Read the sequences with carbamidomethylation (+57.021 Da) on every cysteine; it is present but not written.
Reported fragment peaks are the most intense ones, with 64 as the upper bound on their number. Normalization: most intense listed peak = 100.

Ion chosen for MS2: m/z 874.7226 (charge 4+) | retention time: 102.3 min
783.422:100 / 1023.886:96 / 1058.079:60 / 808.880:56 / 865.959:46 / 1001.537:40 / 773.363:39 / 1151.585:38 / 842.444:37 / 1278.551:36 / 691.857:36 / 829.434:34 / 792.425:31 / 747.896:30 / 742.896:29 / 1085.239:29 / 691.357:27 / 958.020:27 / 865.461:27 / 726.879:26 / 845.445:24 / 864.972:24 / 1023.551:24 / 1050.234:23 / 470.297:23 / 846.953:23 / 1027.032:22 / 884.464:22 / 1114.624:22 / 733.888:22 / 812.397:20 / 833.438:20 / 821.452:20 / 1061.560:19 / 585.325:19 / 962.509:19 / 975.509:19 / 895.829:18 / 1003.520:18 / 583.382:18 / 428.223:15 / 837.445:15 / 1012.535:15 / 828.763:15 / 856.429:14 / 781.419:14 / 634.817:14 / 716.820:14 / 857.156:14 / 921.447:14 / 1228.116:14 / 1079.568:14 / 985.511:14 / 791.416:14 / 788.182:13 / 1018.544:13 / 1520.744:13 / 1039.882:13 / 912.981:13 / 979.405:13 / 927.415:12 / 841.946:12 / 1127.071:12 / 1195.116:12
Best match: GGKANPTADDVNKILSSVGVEAEAEKVNKLISEL (prob. 0.90)
Precursor mass error: +4.1 ppm; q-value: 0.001; Protein's organism: Chlamydomonas reinhardtii; Precursor neutral mass: 3494.861 Da
What each peak is: 428.22 is b5, 634.82 is b13^2+, 691.36 is b14^2+, 691.86 is b14^2+ isotope, 747.90 is b15^2+, 791.42 is b16^2+, 812.40 is b9, 857.16 is y24^3+, 864.97 is y16^2+, 884.46 is b18^2+, 912.98 is b19^2+, 927.42 is b10, 958.02 is y18^2+, 962.51 is b20^2+, 1001.54 is y19^2+, 1012.54 is b30^3+, 1023.55 is y29^3+, 1027.03 is b21^2+, 1050.23 is b31^3+, 1058.08 is y20^2+, 1061.56 is y30^3+, 1085.24 is y31^3+, 1114.62 is y21^2+, 1127.07 is b23^2+

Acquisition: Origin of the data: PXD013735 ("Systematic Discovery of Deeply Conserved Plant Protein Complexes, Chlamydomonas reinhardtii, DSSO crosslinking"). The analysed material came from Chlamydomonas reinhardtii. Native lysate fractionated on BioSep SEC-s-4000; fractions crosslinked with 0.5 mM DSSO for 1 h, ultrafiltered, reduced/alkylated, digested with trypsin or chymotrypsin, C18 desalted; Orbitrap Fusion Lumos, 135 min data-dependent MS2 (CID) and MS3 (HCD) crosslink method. Recorded for this sample: run type: fraction series; strain: UTEX 90; material: whole-cell native extract; treatment: DSSO crosslinking (0.5 mM, 1 hour); extract: size exclusion chromatography fraction of native extract; fraction: SEC fraction 6. The sample was digested using chymotrypsin. Instrument: Orbitrap Fusion Lumos, CID.